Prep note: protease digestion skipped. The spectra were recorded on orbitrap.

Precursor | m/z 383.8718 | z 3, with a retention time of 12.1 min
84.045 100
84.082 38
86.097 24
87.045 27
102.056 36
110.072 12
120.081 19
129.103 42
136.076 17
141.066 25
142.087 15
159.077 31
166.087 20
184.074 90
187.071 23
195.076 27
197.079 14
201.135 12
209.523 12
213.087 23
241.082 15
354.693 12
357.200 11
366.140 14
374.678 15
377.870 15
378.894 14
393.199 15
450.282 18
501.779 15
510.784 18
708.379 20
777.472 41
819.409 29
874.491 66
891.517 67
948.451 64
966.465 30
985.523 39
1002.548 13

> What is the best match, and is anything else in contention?
EENAQKKRF
Reliability: 99%

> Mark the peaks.
84.045 (E-H2O immonium), 84.082 (K-NH3 immonium), 102.056 (a1), 120.081 (F immonium), 166.087 (y1), 241.082 (b2-H2O), 377.870 (parent-H2O+++), 450.282 (y3), 501.779 (y8-H2O++), 510.784 (y8++), 777.472 (y6), 874.491 (y7-NH3), 891.517 (y7), 1002.548 (y8-H2O)

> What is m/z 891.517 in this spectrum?
m/z 891.517, ion y7, the last 7 residues (NAQKKRF), charge 1+.

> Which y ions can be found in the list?
y1, y3, y6, y7 and y8.

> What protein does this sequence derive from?
Vam6/Vps39-like protein (VPS39, Q96JC1), residues 809 to 817.

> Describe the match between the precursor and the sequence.
The theoretical value, m/z 383.8719, yields a relative error of -0.2 ppm.